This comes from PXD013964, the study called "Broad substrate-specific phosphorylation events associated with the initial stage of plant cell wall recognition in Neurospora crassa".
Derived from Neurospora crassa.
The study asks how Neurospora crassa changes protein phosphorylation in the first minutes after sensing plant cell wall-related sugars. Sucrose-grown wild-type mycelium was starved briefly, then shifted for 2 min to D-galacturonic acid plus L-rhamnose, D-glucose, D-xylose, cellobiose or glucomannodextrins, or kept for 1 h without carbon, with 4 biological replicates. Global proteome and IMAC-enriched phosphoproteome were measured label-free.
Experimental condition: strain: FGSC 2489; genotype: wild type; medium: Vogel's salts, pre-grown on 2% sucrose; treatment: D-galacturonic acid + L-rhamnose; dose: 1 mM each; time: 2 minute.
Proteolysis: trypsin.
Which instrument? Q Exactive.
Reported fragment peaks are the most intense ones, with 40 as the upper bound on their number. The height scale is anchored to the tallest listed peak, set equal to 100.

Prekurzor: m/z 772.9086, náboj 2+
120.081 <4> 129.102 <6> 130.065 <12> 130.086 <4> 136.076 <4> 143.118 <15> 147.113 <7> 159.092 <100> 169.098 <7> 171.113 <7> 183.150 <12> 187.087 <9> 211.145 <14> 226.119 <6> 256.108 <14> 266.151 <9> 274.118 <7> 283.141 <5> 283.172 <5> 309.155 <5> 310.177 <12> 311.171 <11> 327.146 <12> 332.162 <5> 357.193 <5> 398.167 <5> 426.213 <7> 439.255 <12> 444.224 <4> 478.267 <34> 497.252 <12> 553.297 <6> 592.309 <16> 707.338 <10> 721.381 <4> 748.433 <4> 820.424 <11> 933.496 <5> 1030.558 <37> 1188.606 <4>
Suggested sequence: GIWSAPLIDNPAYK
Match confidence: 99%
Modified residues: none
Molecular formula: C73H109N17O20
Error: -0.5 ppm
Explained intensity: 80%
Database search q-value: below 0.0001
Organism: Neurospora crassa
Fragment matches: 129.102 = y1-H2O; 130.086 = y1-NH3; 136.076 = immonium Y; 143.118 = a2; 147.113 = y1; 159.092 = immonium W; 169.098 = internal-AP; 171.113 = b2; 183.150 = internal-PL-CO; 211.145 = internal-PL; 256.108 = internal-WS-H2O; 274.118 = internal-WS; 283.141 = internal-NPA; 310.177 = y2; 332.162 = internal-PAY; 357.193 = b3; 398.167 = internal-DNPA; 426.213 = b4-H2O; 439.255 = internal-PLID; 444.224 = b4; 478.267 = y4; 497.252 = b5-H2O; 553.297 = internal-PLIDN; 592.309 = y5; 707.338 = y6; 820.424 = y7; 1030.558 = y9